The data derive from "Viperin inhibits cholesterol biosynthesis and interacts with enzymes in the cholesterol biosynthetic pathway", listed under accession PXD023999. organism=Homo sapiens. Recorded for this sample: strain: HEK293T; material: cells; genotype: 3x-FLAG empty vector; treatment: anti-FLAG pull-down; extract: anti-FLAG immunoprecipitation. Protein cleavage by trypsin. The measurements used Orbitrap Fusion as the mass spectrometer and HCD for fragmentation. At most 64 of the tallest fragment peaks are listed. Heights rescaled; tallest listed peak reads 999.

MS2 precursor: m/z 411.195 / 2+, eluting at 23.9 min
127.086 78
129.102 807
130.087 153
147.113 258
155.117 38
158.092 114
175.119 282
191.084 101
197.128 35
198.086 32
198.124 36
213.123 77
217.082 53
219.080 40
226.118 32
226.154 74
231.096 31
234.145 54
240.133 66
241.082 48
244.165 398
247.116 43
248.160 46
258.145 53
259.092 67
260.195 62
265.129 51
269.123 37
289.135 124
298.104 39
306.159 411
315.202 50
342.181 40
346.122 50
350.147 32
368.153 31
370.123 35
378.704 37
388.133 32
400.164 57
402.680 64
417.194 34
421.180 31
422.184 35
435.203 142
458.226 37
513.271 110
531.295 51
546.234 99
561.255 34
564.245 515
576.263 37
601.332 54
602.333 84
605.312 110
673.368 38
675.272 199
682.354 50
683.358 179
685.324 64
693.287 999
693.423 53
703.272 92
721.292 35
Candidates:
* KGNMDEK, probability 0.55
Observed mass: 820.375 Da
Interpreted peaks: y6 at 693.287, y1-H2O at 129.102, y1 at 147.113, b6 at 675.272, y1-NH3 at 130.087, b5 at 546.234, p-NH3 2+ at 402.680, y2-H2O at 258.145